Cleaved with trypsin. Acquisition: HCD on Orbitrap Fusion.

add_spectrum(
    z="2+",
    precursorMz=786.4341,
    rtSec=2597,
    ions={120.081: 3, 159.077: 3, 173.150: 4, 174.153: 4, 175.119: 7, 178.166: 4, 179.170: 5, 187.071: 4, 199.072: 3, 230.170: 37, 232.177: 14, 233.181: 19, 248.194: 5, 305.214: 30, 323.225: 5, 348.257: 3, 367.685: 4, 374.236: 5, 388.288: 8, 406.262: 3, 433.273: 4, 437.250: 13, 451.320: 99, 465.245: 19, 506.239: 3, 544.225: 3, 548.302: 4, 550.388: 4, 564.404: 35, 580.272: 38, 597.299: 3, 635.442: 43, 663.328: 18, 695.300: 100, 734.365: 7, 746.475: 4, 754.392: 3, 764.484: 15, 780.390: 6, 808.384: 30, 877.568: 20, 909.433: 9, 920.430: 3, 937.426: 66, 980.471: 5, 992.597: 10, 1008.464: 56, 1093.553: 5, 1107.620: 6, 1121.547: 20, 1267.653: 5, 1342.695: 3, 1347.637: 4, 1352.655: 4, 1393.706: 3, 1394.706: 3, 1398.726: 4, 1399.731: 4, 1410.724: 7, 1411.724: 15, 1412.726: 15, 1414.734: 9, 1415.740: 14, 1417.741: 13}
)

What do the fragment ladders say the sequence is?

The 2+ precursor ion, m/z 786.4341, has neutral mass 1570.854 Da.

y series, C-terminal end first, starting from the mass of water plus a proton (19.018):
y1 451.320: +432.302 = K(+304.21)
y2 564.404: +113.084 = L/I
y3 635.442: +71.038 = A
y4 764.484: +129.042 = E
y5 877.568: +113.084 = L/I
y6 992.597: +115.029 = D
y7 1107.620: +115.023 = D
Remainder from the last y ion to MH+: 464.24 = C(+57.02) with the terminal +304.21

b series from the N-terminal end, starting value H+ (1.007):
b1 465.245: +464.238 = C(+57.02) with the terminal +304.21
b2 580.272: +115.027 = D
b3 695.300: +115.028 = D
b4 808.384: +113.084 = L/I
b5 937.426: +129.042 = E
b6 1008.464: +71.038 = A
b7 1121.547: +113.083 = L/I
Beyond the last b ion, up to the whole peptide (MH+, less water): 432.30 = K(+304.21)

The peptide assignment is [TMTpro]-C[Carbamidomethyl]DDLEALK[TMTpro], for which the calculated mass is 1570.852 Da. The mass differences alone cannot distinguish L from I.

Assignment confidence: almost certain
Peak identities: 305.214 whole tag, 374.236 y4-NH3++, 437.250 a1, 451.320 y1, 465.245 b1, 564.404 y2, 580.272 b2, 635.442 y3, 695.300 b3, 746.475 y4-H2O, 764.484 y4, 780.390 a4, 808.384 b4, 877.568 y5, 909.433 a5, 937.426 b5, 980.471 a6, 992.597 y6, 1008.464 b6, 1093.553 a7, 1107.620 y7, 1121.547 b7